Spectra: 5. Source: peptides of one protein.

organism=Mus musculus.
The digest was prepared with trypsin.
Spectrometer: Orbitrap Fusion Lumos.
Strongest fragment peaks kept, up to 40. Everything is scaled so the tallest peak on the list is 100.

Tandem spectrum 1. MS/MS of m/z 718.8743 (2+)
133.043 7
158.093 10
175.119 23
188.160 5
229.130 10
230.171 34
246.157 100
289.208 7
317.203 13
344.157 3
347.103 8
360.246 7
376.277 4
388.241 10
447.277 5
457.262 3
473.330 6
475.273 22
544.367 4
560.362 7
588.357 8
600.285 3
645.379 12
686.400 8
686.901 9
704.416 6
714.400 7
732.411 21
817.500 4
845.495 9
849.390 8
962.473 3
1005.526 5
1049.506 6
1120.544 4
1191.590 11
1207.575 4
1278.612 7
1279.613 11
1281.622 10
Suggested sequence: [TMT6plex]-SASIGSLC[Carbamidomethyl]ADAR
Reliability: almost certain
Explained peaks: 175.119: y1 | 246.157: y2 | 849.390: y8 | 962.473: y9 | 1049.506: y10 | 1120.544: y11 | 317.203: b1 | 388.241: b2 | 475.273: b3 | 588.357: b4 | 645.379: b5 | 732.411: b6 | 845.495: b7 | 1005.526: b8 | 1191.590: b10 | 158.093: y1-NH3 | 229.130: y2-NH3 | 344.157: y3-NH3 | 457.262: b3-H2O | 714.400: b6-H2O | 289.208: a1 | 360.246: a2 | 447.277: a3 | 560.362: a4 | 704.416: a6 | 817.500: a7 | 347.103: internal-C[Carbamidomethyl]AD | 133.043: C(cam) immonium | 230.171: intact tag

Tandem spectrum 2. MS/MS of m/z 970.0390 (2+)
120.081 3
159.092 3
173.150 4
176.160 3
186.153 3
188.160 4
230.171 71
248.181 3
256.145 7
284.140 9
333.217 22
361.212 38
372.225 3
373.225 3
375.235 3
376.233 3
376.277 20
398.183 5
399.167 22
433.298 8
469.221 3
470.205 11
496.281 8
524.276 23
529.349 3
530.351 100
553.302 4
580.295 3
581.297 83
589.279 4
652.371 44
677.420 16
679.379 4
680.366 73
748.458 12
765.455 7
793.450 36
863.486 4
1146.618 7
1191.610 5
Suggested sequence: [TMT6plex]-MYGVLPWN[Deamidated]AFPGK[TMT6plex]
Reliability: almost certain
Explained peaks: 376.277: y1 | 433.298: y2 | 530.351: y3 | 677.420: y4 | 748.458: y5 | 863.486: y6 | 1146.618: y8 | 361.212: b1 | 524.276: b2 | 581.297: b3 | 680.366: b4 | 793.450: b5 | 1191.610: b8 | 333.217: a1 | 496.281: a2 | 553.302: a3 | 652.371: a4 | 765.455: a5 | 256.145: internal-PW-CO | 284.140: internal-PW | 399.167: internal-PWN[Deamidated] | 470.205: internal-PWN[Deamidated]A | 120.081: F immonium | 159.092: W immonium | 230.171: intact tag

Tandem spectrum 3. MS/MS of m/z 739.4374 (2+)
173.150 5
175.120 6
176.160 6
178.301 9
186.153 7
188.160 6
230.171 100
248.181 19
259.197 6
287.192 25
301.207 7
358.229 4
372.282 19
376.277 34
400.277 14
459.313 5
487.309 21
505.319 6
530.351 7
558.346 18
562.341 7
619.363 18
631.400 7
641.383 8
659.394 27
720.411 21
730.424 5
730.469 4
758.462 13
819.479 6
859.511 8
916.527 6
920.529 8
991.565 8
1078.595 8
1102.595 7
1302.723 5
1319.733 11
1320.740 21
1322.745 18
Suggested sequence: [TMT6plex]-GLSATVTGGQ[Deamidated]K[TMT6plex]
Reliability: almost certain
Explained peaks: 376.277: y1 | 505.319: y2 | 562.341: y3 | 619.363: y4 | 720.411: y5 | 819.479: y6 | 920.529: y7 | 991.565: y8 | 1078.595: y9 | 287.192: b1 | 400.277: b2 | 487.309: b3 | 558.346: b4 | 659.394: b5 | 758.462: b6 | 859.511: b7 | 916.527: b8 | 1102.595: b10 | 641.383: b5-H2O | 259.197: a1 | 372.282: a2 | 459.313: a3 | 530.351: a4 | 631.400: a5 | 730.469: a6 | 730.424: parent-H2O++ | 230.171: intact tag

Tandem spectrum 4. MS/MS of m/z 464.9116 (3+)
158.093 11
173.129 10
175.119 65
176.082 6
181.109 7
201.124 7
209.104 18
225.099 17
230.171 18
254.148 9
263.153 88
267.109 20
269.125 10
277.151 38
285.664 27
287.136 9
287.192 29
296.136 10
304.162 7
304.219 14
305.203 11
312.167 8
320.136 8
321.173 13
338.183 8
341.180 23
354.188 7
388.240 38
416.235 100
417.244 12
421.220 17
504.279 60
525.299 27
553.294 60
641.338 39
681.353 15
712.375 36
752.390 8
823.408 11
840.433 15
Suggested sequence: [TMT6plex]-GQ[Deamidated]HQAHSLER
Reliability: almost certain
Explained peaks: 175.119: y1 | 304.162: y2 | 417.244: y3 | 504.279: y4 | 641.338: y5 | 321.173: y5++ | 712.375: y6 | 840.433: y7 | 287.192: b1 | 416.235: b2 | 553.294: b3 | 277.151: b3++ | 681.353: b4 | 341.180: b4++ | 752.390: b5 | 158.093: y1-NH3 | 287.136: y2-NH3 | 312.167: y5-H2O++ | 823.408: y7-NH3 | 388.240: a2 | 525.299: a3 | 173.129: internal-SL-CO | 181.109: internal-AH-CO | 201.124: internal-SL | 209.104: internal-AH | 225.099: internal-HS | 267.109: internal-Q[Deamidated]H | 296.136: internal-AHS | 338.183: internal-HSL | 230.171: intact tag

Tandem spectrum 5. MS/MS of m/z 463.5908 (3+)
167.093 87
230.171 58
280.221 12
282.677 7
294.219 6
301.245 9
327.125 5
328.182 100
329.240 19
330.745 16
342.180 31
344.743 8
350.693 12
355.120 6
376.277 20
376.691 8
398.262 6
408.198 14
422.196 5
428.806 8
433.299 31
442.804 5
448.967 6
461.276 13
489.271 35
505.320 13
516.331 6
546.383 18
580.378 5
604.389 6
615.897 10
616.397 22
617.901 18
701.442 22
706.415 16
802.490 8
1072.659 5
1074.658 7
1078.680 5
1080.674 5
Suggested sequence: [TMT6plex]-VC[Carbamidomethyl]H[Carbamidomethyl]C[Carbamidomethyl]LGK[TMT6plex]
Reliability: highly likely
Explained peaks: 376.277: y1 | 433.299: y2 | 546.383: y3 | 706.415: y4 | 329.240: b1 | 489.271: b2 | 342.180: b3++ | 422.196: b4++ | 301.245: a1 | 461.276: a2 | 230.171: intact tag

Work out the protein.
Myelin proteolipid protein (Plp1, P60202).

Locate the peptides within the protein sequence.
GLSATVTGGQK (112-122), GQHQAHSLER (128-137), VCHCLGK (138-144), SASIGSLCADAR (194-205), MYGVLPWNAFPGK (206-218).

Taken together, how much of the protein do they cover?
The sequence coverage is 53 of 277 residues, equal to 19%.